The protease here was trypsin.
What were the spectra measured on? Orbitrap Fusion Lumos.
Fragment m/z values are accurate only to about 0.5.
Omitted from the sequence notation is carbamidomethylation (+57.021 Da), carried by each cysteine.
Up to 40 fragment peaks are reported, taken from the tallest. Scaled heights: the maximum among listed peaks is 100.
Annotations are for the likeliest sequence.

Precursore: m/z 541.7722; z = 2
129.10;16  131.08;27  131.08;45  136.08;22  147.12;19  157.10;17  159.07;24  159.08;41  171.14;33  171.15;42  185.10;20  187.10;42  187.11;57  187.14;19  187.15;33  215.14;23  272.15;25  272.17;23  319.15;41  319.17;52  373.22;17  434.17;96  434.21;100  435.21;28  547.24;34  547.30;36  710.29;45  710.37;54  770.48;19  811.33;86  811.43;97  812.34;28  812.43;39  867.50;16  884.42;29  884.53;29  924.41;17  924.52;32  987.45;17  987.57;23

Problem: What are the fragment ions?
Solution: y1 at 147.12 | y3 at 319.17 | y4 at 434.21 | y5 at 547.30 | y6 at 710.37 | y7 at 811.43 | y8 at 924.52 | b2 at 159.08 | b3 at 272.15 | b4 at 373.22 | y1-H2O at 129.10 | a2 at 131.08 | imm Y at 136.08 | y4 isotope at 435.21 | y7 isotope at 812.34

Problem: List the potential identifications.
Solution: SAITYIDGDK (99%)

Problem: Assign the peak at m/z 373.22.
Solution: It is b4 at m/z 373.22: the first 4 residues (SAIT), charge 1+.

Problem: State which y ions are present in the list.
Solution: y1, y3, y4, y5, y6, y7 and y8.

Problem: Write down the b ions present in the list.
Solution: b2, b3 and b4.

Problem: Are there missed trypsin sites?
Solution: None were missed.